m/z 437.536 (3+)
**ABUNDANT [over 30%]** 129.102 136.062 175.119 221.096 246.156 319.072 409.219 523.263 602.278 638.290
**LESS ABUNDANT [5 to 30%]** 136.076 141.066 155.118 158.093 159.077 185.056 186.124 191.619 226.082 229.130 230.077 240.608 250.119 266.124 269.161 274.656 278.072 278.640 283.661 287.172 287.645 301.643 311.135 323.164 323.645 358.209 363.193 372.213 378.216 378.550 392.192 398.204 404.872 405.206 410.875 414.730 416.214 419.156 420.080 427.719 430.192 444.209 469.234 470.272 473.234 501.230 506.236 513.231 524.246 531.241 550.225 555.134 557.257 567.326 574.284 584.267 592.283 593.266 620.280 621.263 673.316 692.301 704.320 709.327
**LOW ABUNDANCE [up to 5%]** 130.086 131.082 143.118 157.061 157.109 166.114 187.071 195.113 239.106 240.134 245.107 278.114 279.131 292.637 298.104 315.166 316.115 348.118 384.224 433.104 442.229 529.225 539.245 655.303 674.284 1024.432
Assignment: TGKEDAAN(+0.98)NYAR
Probability correct: 80%
Other contenders: TGKEDAANN(+0.98)YAR, probability 20%
The peaks do not settle the modification site.
Precursor neutral mass: 1309.586 Da
Assigned peaks (top candidate): y(1) = 175.119, y(2) = 246.156, y(3) = 409.219, y(4) = 523.263, y(5) = 638.290, y(6) = 709.327, y(9) = 1024.432, b(2) = 159.077, b(3) = 287.172, b(4) = 416.214, b(5) = 531.241, b(5)++ = 266.124, b(6) = 602.278, b(6)++ = 301.643, b(7) = 673.316, y(1)-H2O = 157.109, y(1)-NH3 = 158.093, y(2)-NH3 = 229.130, y(3)-NH3 = 392.192, y(4)-NH3 = 506.236, y(5)-NH3 = 621.263, y(5)-NH3++ = 311.135, y(6)-NH3 = 692.301, b(2)-H2O = 141.066, b(3)-H2O = 269.161, b(4)-H2O = 398.204, b(5)-H2O = 513.231, b(6)-H2O = 584.267, b(6)-H2O++ = 292.637, b(7)-H2O = 655.303, a(2) = 131.082, a(6) = 574.284, int(GK) = 186.124, int(DA) = 187.071, int(N(+0.98)N) = 230.077, int(NY-CO) = 250.119, int(NY) = 278.114, int(EDA-H2O) = 298.104, int(GKE) = 315.166, int(EDA) = 316.115, int(GKED) = 430.192, int(KEDA) = 444.209, Imm-Y = 136.076

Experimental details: This one is from Homo sapiens. Experimental condition: clinical group: histologically normal; time: adult; material: monocytes; extract: basic reversed-phase peptide fractionation; method: basic reversed-phase fractionation, LTQ Orbitrap Elite; fraction: 17. For these spectra the fragmentation method was HCD.